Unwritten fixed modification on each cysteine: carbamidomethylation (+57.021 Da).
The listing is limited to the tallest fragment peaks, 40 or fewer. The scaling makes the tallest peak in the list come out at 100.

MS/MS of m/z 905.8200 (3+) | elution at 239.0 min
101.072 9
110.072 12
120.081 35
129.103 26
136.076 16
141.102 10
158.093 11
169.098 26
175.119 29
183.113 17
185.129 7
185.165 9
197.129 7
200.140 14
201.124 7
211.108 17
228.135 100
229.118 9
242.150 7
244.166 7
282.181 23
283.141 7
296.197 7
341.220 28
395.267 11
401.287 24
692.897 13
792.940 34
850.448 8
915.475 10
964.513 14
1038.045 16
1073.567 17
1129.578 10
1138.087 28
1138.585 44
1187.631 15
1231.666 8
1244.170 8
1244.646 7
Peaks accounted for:
y1+ 175.119
y3+ 401.287
y11++ 692.897
y13++ 792.940
y14++ 850.448
y16++ 964.513
y17++ 1038.045
y18++ 1073.567
y19++ 1138.087
y20++ 1187.631
y21++ 1244.170
b2+ 228.135
b3+ 341.220
y1-NH3+ 158.093
y19-NH3++ 1129.578
b2-NH3+ 211.108
a2+ 200.140
internal VE-CO 201.124
internal VE 229.118
internal LQ 242.150
imm. Q 101.072
imm. F 120.081
y19++ isotope 1138.585
Shortlist:
1. LNLVEAFVEDAELRQTLQEDLLR picked at isotope +1	90%
Mods: none
Formula: C119H196N32O40
Explained intensity: 70%
Backbone bonds with an ion: 11 of 22
Source protein: DNA mismatch repair protein Msh2 (MSH2, P43246)
Residues: 360-382
Observed mass: 2714.438 Da (M+1 peak)

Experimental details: Species of origin: Homo sapiens. Conditions of this sample: material: peripheral blood mononuclear cells; treatment: inflammatory stimulation; extract: cytoplasmic protein fraction; method: Q Exactive, shotgun LC-MS/MS. Digestion: trypsin. Fragmentation type: HCD.